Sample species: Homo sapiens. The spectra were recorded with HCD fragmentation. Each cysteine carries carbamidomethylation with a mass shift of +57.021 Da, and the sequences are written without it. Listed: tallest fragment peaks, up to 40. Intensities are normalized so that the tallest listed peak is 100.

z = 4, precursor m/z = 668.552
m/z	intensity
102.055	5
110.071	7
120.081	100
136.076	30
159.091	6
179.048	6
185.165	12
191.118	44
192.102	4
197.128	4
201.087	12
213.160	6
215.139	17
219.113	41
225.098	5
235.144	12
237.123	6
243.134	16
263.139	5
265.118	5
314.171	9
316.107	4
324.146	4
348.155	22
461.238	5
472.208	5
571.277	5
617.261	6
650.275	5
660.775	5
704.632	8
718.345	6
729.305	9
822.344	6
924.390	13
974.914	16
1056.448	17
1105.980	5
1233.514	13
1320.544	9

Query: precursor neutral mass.
Applying (m/z − 1.00728) × 4 yields 2670.179 Da.

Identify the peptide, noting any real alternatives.
1. FAELVYTGFWHSPECEFVRHC (prob. 99%)

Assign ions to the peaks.
- 102.055: Imm-E
- 110.071: Imm-H
- 120.081: Imm-F
- 136.076: Imm-Y
- 159.091: Imm-W
- 179.048: y1
- 185.165: internal-LV-CO
- 191.118: a2
- 201.087: internal-AE
- 213.160: internal-LV
- 215.139: internal-EL-CO
- 219.113: b2
- 225.098: internal-HS
- 235.144: internal-VY-CO
- 237.123: internal-YT-CO
- 243.134: internal-EL
- 263.139: internal-VY
- 265.118: internal-YT
- 314.171: internal-AEL
- 316.107: y2
- 324.146: internal-WH
- 348.155: b3
- 461.238: b4
- 472.208: y3
- 571.277: y4
- 617.261: y9^2+
- 650.275: y15^3+
- 660.775: y10^2+
- 704.632: y16^3+
- 718.345: y5
- 729.305: y11^2+
- 822.344: y12^2+
- 924.390: y14^2+
- 974.914: y15^2+
- 1056.448: y16^2+
- 1105.980: y17^2+
- 1233.514: y9
- 1320.544: y10